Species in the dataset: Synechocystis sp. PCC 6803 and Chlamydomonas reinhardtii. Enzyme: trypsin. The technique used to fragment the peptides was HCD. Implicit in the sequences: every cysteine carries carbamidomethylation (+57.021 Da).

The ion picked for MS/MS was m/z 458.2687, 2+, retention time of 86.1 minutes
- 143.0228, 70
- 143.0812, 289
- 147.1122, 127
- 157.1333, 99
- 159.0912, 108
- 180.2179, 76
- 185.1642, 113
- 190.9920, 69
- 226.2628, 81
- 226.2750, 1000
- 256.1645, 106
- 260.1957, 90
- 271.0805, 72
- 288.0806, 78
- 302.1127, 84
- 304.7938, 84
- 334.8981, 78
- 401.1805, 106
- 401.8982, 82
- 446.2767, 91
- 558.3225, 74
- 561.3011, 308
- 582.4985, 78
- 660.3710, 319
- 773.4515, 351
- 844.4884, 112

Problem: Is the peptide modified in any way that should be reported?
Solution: No, nothing to report.

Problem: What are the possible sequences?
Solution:
1. AALVDWLK, confident, 99%

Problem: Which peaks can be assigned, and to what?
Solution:
773.45	y6
660.37	y5
561.30	y4
143.08	b2
147.11	y1
844.49	y7
159.09	imm. W
401.18	internal VDW
256.16	b3
446.28	y3
260.20	y2
302.11	internal DW

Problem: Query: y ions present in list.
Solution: y1, y2, y3, y4, y5, y6 and y7.

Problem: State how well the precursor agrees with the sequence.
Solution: The theoretical value, m/z 458.2686, yields a relative error of +0.3 ppm.